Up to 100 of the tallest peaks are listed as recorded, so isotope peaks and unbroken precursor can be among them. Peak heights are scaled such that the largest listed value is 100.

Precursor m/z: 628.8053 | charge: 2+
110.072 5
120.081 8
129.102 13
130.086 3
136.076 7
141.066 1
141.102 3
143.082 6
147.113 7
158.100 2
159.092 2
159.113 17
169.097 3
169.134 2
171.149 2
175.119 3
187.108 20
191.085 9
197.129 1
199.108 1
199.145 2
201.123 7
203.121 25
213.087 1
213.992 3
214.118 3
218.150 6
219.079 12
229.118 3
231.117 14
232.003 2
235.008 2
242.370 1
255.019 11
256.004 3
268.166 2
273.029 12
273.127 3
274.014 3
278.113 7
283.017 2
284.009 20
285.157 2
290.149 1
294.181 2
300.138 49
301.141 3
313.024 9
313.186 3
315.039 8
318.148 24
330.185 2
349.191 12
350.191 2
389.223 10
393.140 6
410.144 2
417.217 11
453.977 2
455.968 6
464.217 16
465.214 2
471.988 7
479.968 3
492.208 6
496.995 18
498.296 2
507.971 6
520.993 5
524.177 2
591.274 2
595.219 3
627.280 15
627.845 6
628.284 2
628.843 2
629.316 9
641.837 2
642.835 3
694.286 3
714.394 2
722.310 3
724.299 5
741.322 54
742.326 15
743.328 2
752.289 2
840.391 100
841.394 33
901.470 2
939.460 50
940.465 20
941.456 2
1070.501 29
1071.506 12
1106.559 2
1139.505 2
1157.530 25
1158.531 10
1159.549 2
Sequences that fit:
1. VSMVVNYDMAK (0.99)
Elemental formula: C54H89N13O17S2; Theoretical neutral mass: 1255.5941 Da; Precursor error: +1.6 ppm; Matched intensity: 73%; Bond coverage: 9 of 10; Measured neutral mass: 1255.596 Da
Ions assigned:
147.113,y1
218.150,y2
349.191,y3
464.217,y4
741.322,y6
840.391,y7
939.460,y8
1070.501,y9
1157.530,y10
187.108,b2
318.148,b3
417.217,b4
129.102,y1-18
130.086,y1-17
201.123,y2-17
724.299,y6-17
169.097,b2-18
300.138,b3-18
159.113,a2
389.223,a4
171.149,int(VV-28)
191.085,int(SM-28)
199.145,int(VV)
203.121,int(MV-28)
214.118,int(VN)
219.079,int(SM)
231.117,int(MV)
278.113,int(NY)
313.186,int(VVN)
330.185,int(MVV)
393.140,int(NYD)
492.208,int(VNYD)
524.177,int(NYDM)
136.076,imm(Y)
301.141,b3-18 isotope
350.191,y3 isotope
742.326,y6 isotope
743.328,y6 2nd isotope
841.394,y7 isotope
940.465,y8 isotope
1071.506,y9 isotope
1158.531,y10 isotope

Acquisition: The sample comes from Homo sapiens. MS2 fragmentation method: HCD.